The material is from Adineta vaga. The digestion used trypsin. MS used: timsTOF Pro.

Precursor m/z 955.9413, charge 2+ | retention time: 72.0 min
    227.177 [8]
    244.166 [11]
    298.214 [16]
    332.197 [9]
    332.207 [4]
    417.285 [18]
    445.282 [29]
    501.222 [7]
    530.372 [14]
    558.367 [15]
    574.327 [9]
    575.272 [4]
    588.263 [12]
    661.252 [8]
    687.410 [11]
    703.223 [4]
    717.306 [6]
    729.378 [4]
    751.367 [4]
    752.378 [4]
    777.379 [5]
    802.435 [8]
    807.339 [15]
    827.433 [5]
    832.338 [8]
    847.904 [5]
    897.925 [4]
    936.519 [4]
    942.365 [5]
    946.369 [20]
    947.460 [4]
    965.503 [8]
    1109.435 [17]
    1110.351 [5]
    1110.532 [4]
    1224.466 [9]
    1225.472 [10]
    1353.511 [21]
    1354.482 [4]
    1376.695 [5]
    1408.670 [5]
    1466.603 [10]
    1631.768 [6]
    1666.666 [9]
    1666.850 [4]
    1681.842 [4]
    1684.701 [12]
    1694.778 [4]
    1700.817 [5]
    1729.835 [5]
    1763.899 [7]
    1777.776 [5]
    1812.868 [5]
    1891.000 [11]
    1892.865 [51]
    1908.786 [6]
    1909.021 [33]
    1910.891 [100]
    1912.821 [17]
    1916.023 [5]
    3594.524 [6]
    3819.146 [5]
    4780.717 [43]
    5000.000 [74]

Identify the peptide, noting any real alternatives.
LLAFLEDYNDENDDPK
Probability correct: 0.99
Other candidates: none found

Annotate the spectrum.
227.177	b2
244.166	y2
298.214	b3
332.197	internal LAF
417.285	a4
445.282	b4
530.372	a5
558.367	b5
588.263	y5
687.410	b6
717.306	y6
802.435	b7
807.339	y13++
832.338	y7
946.369	y8
965.503	b8
1109.435	y9
1224.466	y10
1225.472	y10 13C
1353.511	y11
1466.603	y12
1684.701	y14